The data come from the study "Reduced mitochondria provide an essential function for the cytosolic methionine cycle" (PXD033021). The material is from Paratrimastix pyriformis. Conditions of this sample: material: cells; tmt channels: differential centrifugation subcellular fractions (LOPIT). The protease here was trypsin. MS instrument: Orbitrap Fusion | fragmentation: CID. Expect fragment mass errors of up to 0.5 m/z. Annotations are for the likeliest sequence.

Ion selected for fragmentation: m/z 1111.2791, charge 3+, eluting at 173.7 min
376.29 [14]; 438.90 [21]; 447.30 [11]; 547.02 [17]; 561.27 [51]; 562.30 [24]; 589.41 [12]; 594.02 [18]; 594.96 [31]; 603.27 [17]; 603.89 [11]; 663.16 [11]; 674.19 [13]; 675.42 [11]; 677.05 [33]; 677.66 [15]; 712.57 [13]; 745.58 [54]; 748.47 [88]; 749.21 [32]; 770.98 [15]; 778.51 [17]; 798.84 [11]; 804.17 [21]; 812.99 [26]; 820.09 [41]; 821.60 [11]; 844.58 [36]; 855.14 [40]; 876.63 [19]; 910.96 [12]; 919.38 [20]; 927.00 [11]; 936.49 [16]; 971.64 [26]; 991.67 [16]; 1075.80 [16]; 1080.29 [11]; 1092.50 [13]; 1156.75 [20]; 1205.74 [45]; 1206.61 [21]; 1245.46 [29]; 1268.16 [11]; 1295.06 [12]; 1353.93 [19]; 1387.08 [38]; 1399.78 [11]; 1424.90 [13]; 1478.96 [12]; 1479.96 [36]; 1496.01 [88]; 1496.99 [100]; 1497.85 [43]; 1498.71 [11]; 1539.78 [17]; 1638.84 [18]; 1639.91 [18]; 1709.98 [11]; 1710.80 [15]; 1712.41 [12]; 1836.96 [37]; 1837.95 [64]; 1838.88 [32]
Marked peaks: 1496.99 = y(12) isotope | 748.47 = y(12)++ | 1496.01 = y(12) | 745.58 = y(5) | 561.27 = y(3) | 1205.74 = b(9) | 855.14 = b(14)++ | 1836.96 = b(15) | 844.58 = y(6) | 677.05 = b(10)++ | 562.30 = y(3) isotope | 438.90 = b(6)++ | 1206.61 = b(9) isotope | 1156.75 = y(9) | 919.38 = b(15)++ | 876.63 = b(6) | 547.02 = b(8)++ | 991.67 = b(7) | 376.29 = y(1) | 712.57 = b(11)++ | 1092.50 = b(8) | 589.41 = b(3) | 447.30 = y(2)
ID: (+229.16)-M(+15.99)LVGMVDTIFADVAQPNQAQIVAINAK(+229.16)
Est. probability: 80%
Other possibilities: (+229.16)-MLVGM(+15.99)VDTIFADVAQPNQAQIVAINAK(+229.16) - 15%
Positional isomers that this scan does not fully resolve.
Taxon: Paratrimastix pyriformis